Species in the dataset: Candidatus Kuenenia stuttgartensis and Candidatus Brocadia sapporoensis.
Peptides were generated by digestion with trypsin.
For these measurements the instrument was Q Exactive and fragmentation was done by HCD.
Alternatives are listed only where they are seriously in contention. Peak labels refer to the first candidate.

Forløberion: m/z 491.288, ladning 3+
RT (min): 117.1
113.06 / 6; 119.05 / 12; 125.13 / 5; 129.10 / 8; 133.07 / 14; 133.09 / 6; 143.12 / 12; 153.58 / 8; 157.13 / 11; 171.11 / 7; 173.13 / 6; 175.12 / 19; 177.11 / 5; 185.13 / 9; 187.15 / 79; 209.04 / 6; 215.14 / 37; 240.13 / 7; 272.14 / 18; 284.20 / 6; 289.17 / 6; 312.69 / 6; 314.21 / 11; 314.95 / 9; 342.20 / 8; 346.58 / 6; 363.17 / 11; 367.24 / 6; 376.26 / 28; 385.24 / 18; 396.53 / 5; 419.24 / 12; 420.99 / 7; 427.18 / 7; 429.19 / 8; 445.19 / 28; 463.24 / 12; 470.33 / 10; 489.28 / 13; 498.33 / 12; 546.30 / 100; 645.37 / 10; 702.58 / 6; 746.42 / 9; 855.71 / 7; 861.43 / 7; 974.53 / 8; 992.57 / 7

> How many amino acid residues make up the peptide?
14 residues long.

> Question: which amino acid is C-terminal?
Residue: arginine (R).

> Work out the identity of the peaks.
175.12: y1 +R; 289.17: y2 +N; 489.28: y4 +SI; 546.30: y5 +G; 645.37: y6 +V; 746.42: y7 +T; 974.53: y9 +LD; 215.14: b2 +TL; 314.21: b3 +V; 385.24: b4 +A; 498.33: b5 +I; 272.14: y2-NH3; 367.24: b4-H2O; 187.15: a2; 470.33: a5; 143.12: internal VA-CO; 157.13: internal AI-CO; 171.11: internal VA; 185.13: internal AI; 284.20: internal LVA; 342.20: internal ILD

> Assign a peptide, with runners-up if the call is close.
TLVAILDTVGSINR
Match probability: 0.99
Lower-ranked matches: n/a

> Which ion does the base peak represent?
The ion observed at m/z 546.30 is y5. It represents the last 5 residues (GSINR), charge 1+.